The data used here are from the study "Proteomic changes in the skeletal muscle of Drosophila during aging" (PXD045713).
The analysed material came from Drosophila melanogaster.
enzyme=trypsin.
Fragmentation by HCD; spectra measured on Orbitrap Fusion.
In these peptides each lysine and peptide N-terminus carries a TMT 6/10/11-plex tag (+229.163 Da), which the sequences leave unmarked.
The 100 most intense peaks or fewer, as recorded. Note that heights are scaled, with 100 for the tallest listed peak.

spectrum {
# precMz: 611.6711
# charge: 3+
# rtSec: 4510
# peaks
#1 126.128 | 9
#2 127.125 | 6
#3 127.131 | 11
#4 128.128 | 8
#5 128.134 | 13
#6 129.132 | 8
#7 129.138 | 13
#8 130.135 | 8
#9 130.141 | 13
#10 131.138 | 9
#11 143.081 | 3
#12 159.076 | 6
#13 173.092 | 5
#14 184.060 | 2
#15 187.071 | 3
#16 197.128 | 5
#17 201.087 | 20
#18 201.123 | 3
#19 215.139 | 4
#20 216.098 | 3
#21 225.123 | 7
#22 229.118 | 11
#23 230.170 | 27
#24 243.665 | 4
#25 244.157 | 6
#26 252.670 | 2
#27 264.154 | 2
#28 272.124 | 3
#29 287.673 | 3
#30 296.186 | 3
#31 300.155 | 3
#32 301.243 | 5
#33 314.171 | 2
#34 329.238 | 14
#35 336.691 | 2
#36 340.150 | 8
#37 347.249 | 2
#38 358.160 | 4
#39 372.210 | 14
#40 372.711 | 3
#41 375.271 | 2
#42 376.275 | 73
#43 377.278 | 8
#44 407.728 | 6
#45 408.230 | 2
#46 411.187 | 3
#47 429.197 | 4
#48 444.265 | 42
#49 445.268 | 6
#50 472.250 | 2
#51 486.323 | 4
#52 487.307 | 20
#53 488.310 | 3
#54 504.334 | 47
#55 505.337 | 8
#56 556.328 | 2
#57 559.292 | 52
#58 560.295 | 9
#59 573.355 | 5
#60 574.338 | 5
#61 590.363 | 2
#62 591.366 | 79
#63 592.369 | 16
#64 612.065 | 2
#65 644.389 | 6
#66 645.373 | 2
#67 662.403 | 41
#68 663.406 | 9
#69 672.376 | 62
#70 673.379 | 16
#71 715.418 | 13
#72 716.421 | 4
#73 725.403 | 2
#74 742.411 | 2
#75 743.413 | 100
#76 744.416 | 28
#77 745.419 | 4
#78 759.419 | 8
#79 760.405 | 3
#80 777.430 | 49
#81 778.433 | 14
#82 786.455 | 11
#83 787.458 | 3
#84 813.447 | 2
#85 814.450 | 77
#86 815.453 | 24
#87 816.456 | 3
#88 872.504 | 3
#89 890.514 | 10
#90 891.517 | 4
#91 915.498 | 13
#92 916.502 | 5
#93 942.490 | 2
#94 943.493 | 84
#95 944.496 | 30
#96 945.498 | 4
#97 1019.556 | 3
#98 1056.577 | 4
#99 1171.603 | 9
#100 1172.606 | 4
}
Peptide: VDDLAAELDASQK [0.99]
Modified residues: only the fixed ones
Mass error: -1.0 ppm
Bonds covered: 12 of 12
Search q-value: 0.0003
Precursor neutral mass: 1831.991 Da
Annotation: reporter ion 126.128, reporter ion 127.125, reporter ion 127.131, reporter ion 128.128, reporter ion 128.134, reporter ion 129.132, reporter ion 129.138, reporter ion 130.135, reporter ion 130.141, reporter ion 131.138, AA internal 143.081, AS internal 159.076, AE-CO internal 173.092, DA internal 187.071, AE internal 201.087, DL-CO internal 201.123, SQ internal 216.098, DL internal 229.118, intact tag 230.170, y2-NH3++ 244.157, y2++ 252.670, AAE internal 272.124, y3-NH3++ 287.673, y3++ 296.186, DLA internal 300.155, a1+ 301.243, AEL internal 314.171, b1+ 329.238, ELD-H2O internal 340.150, ELD internal 358.160, y1+ 376.275, y1+ isotope 377.278, AELD internal 429.197, b2+ 444.265, b2+ isotope 445.268, y2-H2O+ 486.323, y2-NH3+ 487.307, y2-NH3+ isotope 488.310, y2+ 504.334, y2+ isotope 505.337, b3+ 559.292, b3+ isotope 560.295, y3-H2O+ 573.355, y3-NH3+ 574.338, y3+ 591.366, y3+ isotope 592.369, y4-H2O+ 644.389, y4-NH3+ 645.373, y4+ 662.403, y4+ isotope 663.406, b4+ 672.376, b4+ isotope 673.379, a5+ 715.418, a5+ isotope 716.421, b5-H2O+ 725.403, b5+ 743.413, b5+ isotope 744.416, b5+ 2nd isotope 745.419, y5-H2O+ 759.419, y5-NH3+ 760.405, y5+ 777.430, y5+ isotope 778.433, a6+ 786.455, a6+ isotope 787.458, b6+ 814.450, b6+ isotope 815.453, b6+ 2nd isotope 816.456, y6-H2O+ 872.504, y6+ 890.514, y6+ isotope 891.517, a7+ 915.498, a7+ isotope 916.502, b7+ 943.493, b7+ isotope 944.496, b7+ 2nd isotope 945.498, y7+ 1019.556, b8+ 1056.577, b9+ 1171.603, b9+ isotope 1172.606